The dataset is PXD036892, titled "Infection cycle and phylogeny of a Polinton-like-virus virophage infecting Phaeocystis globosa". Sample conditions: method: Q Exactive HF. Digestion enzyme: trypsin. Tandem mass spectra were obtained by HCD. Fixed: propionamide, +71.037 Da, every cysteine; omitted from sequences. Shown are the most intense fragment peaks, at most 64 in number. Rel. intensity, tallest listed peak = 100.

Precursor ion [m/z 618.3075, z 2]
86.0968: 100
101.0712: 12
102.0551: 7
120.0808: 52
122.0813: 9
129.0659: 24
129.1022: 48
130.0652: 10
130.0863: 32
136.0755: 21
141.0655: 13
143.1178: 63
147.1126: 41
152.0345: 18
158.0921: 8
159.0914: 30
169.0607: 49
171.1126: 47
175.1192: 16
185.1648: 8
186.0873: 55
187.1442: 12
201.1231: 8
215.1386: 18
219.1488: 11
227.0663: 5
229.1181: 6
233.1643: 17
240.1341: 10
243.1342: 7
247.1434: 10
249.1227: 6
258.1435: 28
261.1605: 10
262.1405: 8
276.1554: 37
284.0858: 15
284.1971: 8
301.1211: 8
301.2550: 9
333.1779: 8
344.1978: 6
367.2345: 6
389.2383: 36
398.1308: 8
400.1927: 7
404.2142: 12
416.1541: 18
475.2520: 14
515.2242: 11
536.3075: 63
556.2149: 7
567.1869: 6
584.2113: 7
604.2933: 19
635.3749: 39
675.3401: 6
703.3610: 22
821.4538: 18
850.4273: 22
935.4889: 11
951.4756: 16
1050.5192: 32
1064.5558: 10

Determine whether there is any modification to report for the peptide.
Modifications to report: none.

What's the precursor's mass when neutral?
Neutral mass: 1234.600 Da; formula: (m/z − 1.00728) × 2.

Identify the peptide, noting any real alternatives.
GQDNWVFLEK
P(correct): 0.99
Next best: nothing close

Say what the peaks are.
86.10 = imm. L/I | 536.31 = y4 | 186.09 = b2 | 120.08 = imm. F | 169.06 = b2-NH3 | 129.10 = y1-H2O | 147.11 = y1 | 635.37 = y5 | 276.16 = y2 | 389.24 = y3 | 130.09 = y1-NH3 | 1050.52 = y8 | 159.09 = imm. W | 258.14 = y2-H2O | 215.14 = LE-CO internal | 821.45 = y6 | 416.15 = DNW internal | 233.16 = FL-CO internal | 284.09 = b3-NH3 | 101.07 = imm. Q | 935.49 = y7 | 515.22 = DNWV internal | 219.15 = VF-CO internal | 261.16 = FL internal | 247.14 = VF internal | 398.13 = b4-NH3 | 158.09 = a2 | 102.06 = imm. E | 584.21 = b5-NH3 | 243.13 = LE internal

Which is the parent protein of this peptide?
Dynactin subunit 6 (PANT1444_LOCUS11543, A0A7S0EPL1, Phaeocystis antarctica), residues 44 to 53.